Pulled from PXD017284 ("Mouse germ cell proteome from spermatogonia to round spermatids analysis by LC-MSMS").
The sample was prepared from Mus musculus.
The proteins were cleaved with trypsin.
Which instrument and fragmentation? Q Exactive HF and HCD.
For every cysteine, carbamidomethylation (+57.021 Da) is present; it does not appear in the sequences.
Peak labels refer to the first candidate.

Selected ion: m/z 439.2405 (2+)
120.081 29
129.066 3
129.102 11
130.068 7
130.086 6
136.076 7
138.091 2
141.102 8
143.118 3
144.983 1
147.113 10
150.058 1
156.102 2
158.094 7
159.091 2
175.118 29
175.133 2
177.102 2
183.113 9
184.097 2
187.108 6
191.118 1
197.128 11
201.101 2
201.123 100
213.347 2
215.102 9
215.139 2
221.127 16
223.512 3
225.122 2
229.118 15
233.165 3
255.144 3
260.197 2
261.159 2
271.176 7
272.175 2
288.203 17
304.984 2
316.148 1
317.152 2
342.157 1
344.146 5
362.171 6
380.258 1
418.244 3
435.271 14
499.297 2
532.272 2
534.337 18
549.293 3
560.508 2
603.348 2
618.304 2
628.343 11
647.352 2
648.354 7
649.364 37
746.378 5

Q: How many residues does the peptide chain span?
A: The peptide has 7 residues.

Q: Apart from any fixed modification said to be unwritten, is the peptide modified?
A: The answer is no.

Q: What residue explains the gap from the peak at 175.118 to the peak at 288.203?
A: The gap equals 113.085 and corresponds to leucine or isoleucine (L/I), which has a residue mass of 113.084.

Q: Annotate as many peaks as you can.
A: 175.12 is y1 +R, 288.20 is y2 +L, 435.27 is y3 +F, 534.34 is y4 +V, 649.36 is y5 +D, 229.12 is b2 +DL, 344.15 is b3 +D, 158.09 is y1-NH3, 271.18 is y2-NH3, 418.24 is y3-NH3, 201.12 is a2, 316.15 is a3, 187.11 is int DV-CO, 215.10 is int DV, 233.17 is int FL-CO, 261.16 is int FL, 362.17 is int DVF, 120.08 is immonium F

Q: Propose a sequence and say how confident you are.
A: {"DLDVFLR": "99%"}

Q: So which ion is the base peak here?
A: m/z 201.123 corresponds to a2, i.e. the first 2 residues (DL), charge 1+, minus CO.

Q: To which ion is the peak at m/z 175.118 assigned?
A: Ion y1 is the peak at m/z 175.118: the last residue (R), charge 1+.

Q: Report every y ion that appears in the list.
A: y1, y2, y3, y4 and y5.